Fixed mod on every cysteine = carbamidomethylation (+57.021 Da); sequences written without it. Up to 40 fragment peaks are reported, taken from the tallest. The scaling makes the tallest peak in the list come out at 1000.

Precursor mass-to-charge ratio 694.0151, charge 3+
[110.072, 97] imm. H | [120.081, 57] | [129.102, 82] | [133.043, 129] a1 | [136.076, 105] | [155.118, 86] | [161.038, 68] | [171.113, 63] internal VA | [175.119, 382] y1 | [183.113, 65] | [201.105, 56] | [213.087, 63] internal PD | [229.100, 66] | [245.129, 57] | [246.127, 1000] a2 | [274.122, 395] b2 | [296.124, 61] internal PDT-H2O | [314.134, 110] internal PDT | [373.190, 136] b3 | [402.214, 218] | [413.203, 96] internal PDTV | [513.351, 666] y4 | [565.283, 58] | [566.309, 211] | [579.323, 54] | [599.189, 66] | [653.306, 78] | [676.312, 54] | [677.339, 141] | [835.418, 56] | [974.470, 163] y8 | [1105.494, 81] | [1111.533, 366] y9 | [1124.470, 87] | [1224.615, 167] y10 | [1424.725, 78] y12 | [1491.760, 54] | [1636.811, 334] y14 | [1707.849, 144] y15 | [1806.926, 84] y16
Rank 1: CIVAPDTVIHCEGDPIKR
Assignment confidence: 0.99
Modified residues: only the fixed ones
Elemental formula: C88H146N26O28S2
Precursor mass error: -0.3 ppm
From protein: vesicle-fusing ATPase (LOC118265900, A0A2H1V392)
Location: 173-190
Species: Spodoptera frugiperda
Observed mass: 2079.023 Da
Peptide ends: one end was not made by the enzyme
Residues the ladder does not order: C1-I2, P5-D6, T7-V8, C11-D14, P15-K17

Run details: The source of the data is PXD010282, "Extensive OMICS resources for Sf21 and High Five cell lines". The study's record names Spodoptera frugiperda and Trichoplusia ni. Recorded for this sample: strain: Sf21; material: cells; extract: tryptic peptides, high pH reversed-phase prefractionated; method: MaxQuant Andromeda peak list, HCD FTMS. Peptides were produced with trypsin as the protease. Where isotope peaks gave a fragment's charge, it was converted to its singly charged m/z.